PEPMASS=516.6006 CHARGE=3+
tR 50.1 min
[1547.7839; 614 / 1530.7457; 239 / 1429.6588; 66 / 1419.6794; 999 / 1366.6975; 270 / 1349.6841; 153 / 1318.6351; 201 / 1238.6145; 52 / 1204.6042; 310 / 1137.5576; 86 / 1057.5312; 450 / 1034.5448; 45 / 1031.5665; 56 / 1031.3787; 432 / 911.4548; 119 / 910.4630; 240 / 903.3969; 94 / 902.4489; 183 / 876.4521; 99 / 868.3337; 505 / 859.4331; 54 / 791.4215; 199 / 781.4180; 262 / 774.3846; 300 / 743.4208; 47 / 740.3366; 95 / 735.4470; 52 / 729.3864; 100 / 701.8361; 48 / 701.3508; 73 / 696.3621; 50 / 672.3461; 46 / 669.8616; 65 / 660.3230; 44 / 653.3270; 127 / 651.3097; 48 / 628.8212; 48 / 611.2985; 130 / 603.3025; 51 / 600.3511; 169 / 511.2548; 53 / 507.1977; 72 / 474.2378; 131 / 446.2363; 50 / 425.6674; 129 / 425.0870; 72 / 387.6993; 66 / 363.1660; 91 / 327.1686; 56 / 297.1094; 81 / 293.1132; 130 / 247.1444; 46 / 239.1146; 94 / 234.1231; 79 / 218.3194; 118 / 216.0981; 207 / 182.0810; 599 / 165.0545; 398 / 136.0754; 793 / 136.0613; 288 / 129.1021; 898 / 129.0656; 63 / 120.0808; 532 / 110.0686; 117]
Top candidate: KTNFFEKRVSEY (99%)
Molecular formula: C71H106N18O21
Error: +1.3 ppm
Bonds covered: 8 of 11
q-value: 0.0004
From protein: Ribonucleoside-diphosphate reductase subunit M2 B (RRM2B, Q7LG56)
Position in protein: 320-331
Species: Homo sapiens
Observed mass: 1546.780 Da
Stretches of unproven order: R8-E11
Ions assigned:
mz,ion
120.08,imm. F
136.08,imm. Y
182.08,y1
216.10,int TN
293.11,y2-H2O
327.17,y5++
363.17,int TNF
474.24,b4-NH3
651.31,y10-NH3++
653.33,y5
701.35,y11-H2O++
701.84,y11-NH3++
781.42,y6
910.46,y7
1034.54,b8-NH3
1057.53,y8
1204.60,y9
1318.64,y10
1349.68,b11-NH3
1366.70,b11
1419.68,y11
1547.78,prec

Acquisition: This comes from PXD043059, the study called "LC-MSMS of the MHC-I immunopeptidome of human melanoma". The material is from Homo sapiens. Experimental condition: extract: MHC class I immunoprecipitated peptides. Sample preparation did not include digestion with a protease. Instrument of acquisition: orbitrap.